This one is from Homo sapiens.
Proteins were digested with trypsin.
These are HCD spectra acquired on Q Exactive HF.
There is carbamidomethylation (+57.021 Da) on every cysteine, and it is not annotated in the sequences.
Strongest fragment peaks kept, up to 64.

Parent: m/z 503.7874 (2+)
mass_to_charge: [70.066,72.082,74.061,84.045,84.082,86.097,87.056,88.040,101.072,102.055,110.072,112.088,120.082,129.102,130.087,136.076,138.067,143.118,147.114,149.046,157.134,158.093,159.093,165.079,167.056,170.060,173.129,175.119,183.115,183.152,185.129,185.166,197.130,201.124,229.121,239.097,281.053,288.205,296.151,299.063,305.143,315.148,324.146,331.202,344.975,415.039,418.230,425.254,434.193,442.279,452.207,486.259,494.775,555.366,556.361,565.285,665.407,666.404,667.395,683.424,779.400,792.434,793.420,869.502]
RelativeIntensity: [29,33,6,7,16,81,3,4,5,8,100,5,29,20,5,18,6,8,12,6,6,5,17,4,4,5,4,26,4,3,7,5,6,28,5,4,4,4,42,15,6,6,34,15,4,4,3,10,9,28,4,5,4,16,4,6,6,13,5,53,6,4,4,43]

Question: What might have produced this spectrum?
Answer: HWQIPLGR
P(correct): 99%
Other candidates: none found

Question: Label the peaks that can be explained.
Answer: 175.119: y(1); 442.279: y(4); 555.366: y(5); 683.424: y(6); 869.502: y(7); 324.146: b(2); 452.207: b(3); 565.285: b(4); 158.093: y(1)-NH3; 425.254: y(4)-NH3; 666.404: y(6)-NH3; 434.193: b(3)-H2O; 296.151: a(2); 494.775: precursor-H2O(2+); 315.148: int WQ; 70.066: Imm-P; 84.045: Imm-Q-NH3; 86.097: Imm-L/I; 101.072: Imm-Q; 110.072: Imm-H; 112.088: Imm-R-NH3; 159.093: Imm-W